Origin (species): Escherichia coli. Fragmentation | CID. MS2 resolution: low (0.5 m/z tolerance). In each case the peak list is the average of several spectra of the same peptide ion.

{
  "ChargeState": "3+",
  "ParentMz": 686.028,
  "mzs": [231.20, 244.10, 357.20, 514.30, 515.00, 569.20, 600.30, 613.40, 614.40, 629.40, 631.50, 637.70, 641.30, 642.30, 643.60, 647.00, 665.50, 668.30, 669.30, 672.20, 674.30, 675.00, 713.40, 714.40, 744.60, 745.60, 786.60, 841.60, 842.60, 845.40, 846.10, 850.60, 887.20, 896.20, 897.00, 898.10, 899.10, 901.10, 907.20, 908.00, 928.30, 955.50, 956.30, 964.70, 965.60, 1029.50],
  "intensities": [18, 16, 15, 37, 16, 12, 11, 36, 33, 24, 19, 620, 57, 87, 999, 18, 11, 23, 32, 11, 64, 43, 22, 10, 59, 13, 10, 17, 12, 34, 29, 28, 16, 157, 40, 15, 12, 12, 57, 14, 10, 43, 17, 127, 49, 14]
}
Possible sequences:
1. KHTSDTPFDVSKLNELPK | confident
Modifications: none | Elemental formula: C91H146N24O30 | Matched intensity: 74% | Protein: L-asparaginase 2 (ansB, P00805) | Order not shown by the fragments: S4-D5, T6-D9, V10-K12, L13-E15
Peaks accounted for: {"y9++": 514.30, "b17+++": 637.70, "a6+": 642.30, "y17+++": 643.60, "y6+": 713.40, "y6+ isotope": 714.40, "y13++": 744.60, "y15++": 845.40, "b15++": 850.60, "y16++": 896.20, "b16++": 907.20, "y17++": 964.70}